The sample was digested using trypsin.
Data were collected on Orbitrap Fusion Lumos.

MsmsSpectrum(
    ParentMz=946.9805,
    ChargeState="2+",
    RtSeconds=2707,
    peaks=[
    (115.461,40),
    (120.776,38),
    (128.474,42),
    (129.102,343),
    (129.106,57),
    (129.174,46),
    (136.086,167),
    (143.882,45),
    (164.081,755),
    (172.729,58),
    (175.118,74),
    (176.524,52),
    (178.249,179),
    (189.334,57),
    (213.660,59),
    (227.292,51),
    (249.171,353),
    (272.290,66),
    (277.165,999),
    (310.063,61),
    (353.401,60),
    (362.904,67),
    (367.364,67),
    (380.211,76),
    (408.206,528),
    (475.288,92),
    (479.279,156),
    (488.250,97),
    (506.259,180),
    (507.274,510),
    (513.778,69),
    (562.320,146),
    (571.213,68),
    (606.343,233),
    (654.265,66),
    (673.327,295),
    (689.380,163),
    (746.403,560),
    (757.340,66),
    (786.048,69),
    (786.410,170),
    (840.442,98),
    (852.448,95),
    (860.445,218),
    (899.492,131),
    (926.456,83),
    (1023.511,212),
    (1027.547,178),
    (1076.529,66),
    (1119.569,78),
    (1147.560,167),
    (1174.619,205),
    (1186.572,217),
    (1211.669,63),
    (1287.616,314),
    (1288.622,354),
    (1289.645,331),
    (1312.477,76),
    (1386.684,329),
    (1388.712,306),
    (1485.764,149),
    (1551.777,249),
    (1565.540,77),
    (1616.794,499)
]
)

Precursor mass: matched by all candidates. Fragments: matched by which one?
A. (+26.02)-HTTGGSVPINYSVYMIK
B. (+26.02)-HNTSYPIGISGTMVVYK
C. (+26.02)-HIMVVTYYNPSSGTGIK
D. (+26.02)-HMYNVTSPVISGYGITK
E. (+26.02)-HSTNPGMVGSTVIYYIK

The answer is C.

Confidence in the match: very likely, 85%
Annotated peaks:
mz,ion
129.102,y1-H2O
136.086,a1
164.081,b1
249.171,a2
277.165,b2
380.211,a3
408.206,b3
475.288,y5
479.279,a4
507.274,b4
562.320,y6
606.343,b5
689.380,b6-H2O
746.403,y8
852.448,b7-H2O
860.445,y9
1023.511,y10
1119.569,a9
1147.560,b9
1186.572,y11
1287.616,y12
1288.622,y12 isotope
1386.684,y13
1485.764,y14
1616.794,y15